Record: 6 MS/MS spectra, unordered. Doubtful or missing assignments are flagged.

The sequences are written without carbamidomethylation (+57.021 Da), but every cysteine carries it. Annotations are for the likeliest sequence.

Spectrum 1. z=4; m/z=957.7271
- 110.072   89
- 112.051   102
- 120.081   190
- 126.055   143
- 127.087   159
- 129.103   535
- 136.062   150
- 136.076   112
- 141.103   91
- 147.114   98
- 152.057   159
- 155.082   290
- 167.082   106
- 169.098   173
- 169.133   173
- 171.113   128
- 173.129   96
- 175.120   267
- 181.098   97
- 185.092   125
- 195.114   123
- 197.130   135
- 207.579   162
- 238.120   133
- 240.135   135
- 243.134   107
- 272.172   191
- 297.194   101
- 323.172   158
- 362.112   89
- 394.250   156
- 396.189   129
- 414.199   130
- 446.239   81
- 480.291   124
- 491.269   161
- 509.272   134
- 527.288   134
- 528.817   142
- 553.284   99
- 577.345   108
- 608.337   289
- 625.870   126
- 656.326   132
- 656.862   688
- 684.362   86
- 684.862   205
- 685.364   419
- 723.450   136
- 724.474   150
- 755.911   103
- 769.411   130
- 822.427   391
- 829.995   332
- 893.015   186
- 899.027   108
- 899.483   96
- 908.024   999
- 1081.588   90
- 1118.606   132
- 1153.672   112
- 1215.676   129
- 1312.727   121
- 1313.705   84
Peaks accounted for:
- 175.120: y1 +R
- 553.284: y5
- 822.427: y8 +PTA
- 1118.606: y11 +PAK
- 1215.676: y12 +P
- 608.337: y12^2
- 1312.727: y13 +P
- 656.862: y13^2
- 755.911: y15^2 +PT
- 1081.588: y22^2
- 155.082: b2 +GP
- 323.172: b4-H3PO4
- 491.269: b6-H3PO4
- 127.087: a2
- 297.194: internal PAK
- 110.072: immonium H
Call: GPVS[Phospho]PAPSIQQQSKT[Phospho]PPVVASTPTPPPAKPTAPSHGR (speculative); alternatively GPVS[Phospho]PAPSIQQQS[Phospho]KTPPVVASTPTPPPAKPTAPSHGR (speculative); alternatively GPVSPAPSIQQQS[Phospho]KT[Phospho]PPVVASTPTPPPAKPTAPSHGR (speculative); alternatively GPVS[Phospho]PAPS[Phospho]IQQQSKTPPVVASTPTPPPAKPTAPSHGR (speculative)

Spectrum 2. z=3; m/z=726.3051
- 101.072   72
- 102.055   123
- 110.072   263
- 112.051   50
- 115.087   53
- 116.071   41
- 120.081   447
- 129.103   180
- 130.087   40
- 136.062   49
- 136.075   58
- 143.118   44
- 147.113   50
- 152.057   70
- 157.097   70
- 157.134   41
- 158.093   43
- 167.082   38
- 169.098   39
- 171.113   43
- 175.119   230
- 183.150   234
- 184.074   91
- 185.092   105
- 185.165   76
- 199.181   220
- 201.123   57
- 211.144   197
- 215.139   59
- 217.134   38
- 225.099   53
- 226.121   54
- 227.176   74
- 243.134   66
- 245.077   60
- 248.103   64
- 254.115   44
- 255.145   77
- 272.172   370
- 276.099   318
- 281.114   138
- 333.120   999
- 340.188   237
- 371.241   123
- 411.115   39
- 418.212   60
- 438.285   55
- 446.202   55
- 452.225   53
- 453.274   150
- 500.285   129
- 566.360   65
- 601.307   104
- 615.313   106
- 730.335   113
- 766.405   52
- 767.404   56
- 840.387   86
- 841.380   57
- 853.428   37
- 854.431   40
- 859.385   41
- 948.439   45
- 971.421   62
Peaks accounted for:
- 175.119: y1 +R
- 452.225: y3 +YN
- 840.387: y7
- 971.421: y8 +M
- 185.092: b2 +SP
- 158.093: y1-NH3
- 167.082: b2-H2O
- 254.115: b3-H2O
- 157.097: a2
- 110.072: immonium H
- 136.075: immonium Y
Call: SPSMADSILS[Phospho]HMSSVDYNR (speculative); alternatively S[Phospho]PSMADSILSHMSSVDYNR (speculative); alternatively SPS[Phospho]MADSILSHMSSVDYNR (speculative); alternatively SPSMADS[Phospho]ILSHMSSVDYNR (speculative)
Protein match: non-specific serine/threonine protein kinase (stk-22, Q1K5E5)

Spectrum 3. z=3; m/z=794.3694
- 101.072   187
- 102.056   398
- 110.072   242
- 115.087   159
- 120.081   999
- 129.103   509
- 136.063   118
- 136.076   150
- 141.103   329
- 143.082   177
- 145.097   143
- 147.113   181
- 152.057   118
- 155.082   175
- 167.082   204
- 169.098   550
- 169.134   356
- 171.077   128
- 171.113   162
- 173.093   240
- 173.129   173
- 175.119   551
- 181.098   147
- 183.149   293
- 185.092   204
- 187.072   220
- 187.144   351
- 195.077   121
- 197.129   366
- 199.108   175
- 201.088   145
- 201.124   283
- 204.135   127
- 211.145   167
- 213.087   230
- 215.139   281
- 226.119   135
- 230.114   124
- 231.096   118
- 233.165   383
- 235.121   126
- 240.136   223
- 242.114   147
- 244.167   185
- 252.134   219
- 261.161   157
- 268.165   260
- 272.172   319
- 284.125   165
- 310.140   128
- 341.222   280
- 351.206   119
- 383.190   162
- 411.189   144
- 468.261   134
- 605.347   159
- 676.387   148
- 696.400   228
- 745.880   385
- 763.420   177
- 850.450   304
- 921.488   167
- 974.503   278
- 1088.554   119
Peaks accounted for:
- 175.119: y1 +R
- 605.347: y5
- 676.387: y6 +A
- 763.420: y7 +S
- 850.450: y8 +S
- 921.488: y9 +A
- 261.161: b2 +IF
- 233.165: a2
- 120.081: immonium F
Call: IFGGSTDNLSIS[Phospho]STASSASVMIR (speculative); alternatively IFGGSTDNLSISS[Phospho]TASSASVMIR (speculative); alternatively IFGGSTDNLS[Phospho]ISSTASSASVMIR (speculative); alternatively IFGGSTDNLSISST[Phospho]ASSASVMIR (speculative)

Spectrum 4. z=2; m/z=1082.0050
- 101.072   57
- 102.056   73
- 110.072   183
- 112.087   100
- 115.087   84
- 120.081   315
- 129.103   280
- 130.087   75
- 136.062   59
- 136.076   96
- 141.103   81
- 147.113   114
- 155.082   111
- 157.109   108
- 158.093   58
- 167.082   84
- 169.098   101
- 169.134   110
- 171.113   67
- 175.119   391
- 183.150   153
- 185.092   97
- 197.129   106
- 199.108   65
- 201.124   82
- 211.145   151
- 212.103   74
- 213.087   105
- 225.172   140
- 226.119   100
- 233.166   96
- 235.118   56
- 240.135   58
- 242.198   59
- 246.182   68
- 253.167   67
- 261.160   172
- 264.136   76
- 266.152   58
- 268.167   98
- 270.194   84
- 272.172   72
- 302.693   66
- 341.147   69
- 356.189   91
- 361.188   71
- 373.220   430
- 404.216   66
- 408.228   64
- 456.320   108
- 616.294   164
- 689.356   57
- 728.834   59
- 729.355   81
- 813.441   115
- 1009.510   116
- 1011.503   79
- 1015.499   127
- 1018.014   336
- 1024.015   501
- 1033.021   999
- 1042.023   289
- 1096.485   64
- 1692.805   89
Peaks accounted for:
- 175.119: y1 +R
- 373.220: y3 +PT
- 689.356: y7
- 270.194: b2 +RL
- 157.109: y1-H2O
- 158.093: y1-NH3
- 356.189: y3-NH3
- 253.167: b2-NH3
- 728.834: b12-H2O^2
- 1692.805: b16-H3PO4
- 242.198: a2
- 1033.021: parent-H3PO4^2
- 268.167: internal LPG
- 101.072: immonium Q
- 112.087: immonium R-NH3
- 120.081: immonium F
- 136.076: immonium Y
Call: RLPGIMS[Phospho]YFNQSGASTPTR (tentative); alternatively RLPGIMSYFNQS[Phospho]GASTPTR (speculative)

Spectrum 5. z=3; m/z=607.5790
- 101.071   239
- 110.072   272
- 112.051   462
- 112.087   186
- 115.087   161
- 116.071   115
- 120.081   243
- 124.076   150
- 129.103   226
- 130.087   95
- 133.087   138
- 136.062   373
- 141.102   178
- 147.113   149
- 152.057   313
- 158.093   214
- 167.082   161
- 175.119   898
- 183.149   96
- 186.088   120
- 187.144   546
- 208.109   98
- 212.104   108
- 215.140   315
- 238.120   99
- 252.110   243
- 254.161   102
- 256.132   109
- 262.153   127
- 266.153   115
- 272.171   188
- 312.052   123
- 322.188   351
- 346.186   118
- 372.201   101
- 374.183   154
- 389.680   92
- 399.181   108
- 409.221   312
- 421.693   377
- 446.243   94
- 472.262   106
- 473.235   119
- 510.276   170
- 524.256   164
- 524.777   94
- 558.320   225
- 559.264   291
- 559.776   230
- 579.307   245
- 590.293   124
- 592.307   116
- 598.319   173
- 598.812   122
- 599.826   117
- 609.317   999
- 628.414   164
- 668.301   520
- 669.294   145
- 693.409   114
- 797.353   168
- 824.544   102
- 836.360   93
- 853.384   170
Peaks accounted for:
- 175.119: y1 +R
- 262.153: y2 +S
- 409.221: y3 +F
- 524.256: y4 +D
- 668.301: y6 +GS
- 853.384: y8 +GQ
- 252.110: b3 +GGH
- 399.181: b4 +F
- 158.093: y1-NH3
- 389.680: y7-H2O^2
- 836.360: y8-NH3
- 101.071: immonium Q
- 110.072: immonium H
- 112.087: immonium R-NH3
- 120.081: immonium F
Call: GGHFSTDS[Phospho]VGQGSDFSR (tentative); alternatively GGHFS[Phospho]TDSVGQGSDFSR (speculative); alternatively GGHFST[Phospho]DSVGQGSDFSR (speculative)
Protein match: Cell wall biogenesis protein phosphatase Ssd1 (gul-1, Q1K842)

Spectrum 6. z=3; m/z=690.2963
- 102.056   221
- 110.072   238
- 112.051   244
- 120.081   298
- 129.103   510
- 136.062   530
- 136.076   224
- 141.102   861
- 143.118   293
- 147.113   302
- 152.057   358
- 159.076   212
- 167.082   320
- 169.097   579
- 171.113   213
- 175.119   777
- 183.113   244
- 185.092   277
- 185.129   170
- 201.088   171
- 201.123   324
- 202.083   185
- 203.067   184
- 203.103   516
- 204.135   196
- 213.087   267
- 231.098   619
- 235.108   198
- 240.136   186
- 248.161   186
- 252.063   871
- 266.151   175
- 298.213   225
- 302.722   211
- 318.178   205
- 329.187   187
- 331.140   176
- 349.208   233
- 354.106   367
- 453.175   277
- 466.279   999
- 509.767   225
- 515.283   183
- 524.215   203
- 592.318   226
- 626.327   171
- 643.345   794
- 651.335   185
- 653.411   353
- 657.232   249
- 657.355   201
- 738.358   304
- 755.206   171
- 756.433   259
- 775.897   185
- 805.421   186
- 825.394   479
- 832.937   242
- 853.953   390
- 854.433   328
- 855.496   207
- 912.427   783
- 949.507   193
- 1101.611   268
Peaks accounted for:
- 147.113: y1 +K
- 248.161: y2 +T
- 349.208: y3 +T
- 651.335: y6 +SNT
- 738.358: y7 +S
- 825.394: y8 +S
- 912.427: y9 +S
- 202.083: b2 +NS
- 129.103: y1-H2O
- 755.206: b7-H2O
Call: NSS[Phospho]MDSAISAISSSSNTTTK (tentative); alternatively NSSMDSAIS[Phospho]AISSSSNTTTK (speculative); alternatively NSSMDS[Phospho]AISAISSSSNTTTK (speculative); alternatively NS[Phospho]SMDSAISAISSSSNTTTK (speculative)
Protein match: Rho GAP domain-containing protein (NCU02524, Q7SHT9)

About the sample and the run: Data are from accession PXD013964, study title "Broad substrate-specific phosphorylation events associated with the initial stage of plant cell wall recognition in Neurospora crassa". Derived from Neurospora crassa. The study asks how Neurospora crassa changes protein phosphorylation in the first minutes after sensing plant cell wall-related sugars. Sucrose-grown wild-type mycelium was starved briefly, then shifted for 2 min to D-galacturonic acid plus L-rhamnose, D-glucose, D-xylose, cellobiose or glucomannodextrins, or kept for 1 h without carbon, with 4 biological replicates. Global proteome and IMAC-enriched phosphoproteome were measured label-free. Protease for the digest: trypsin. Source instrument: Q Exactive.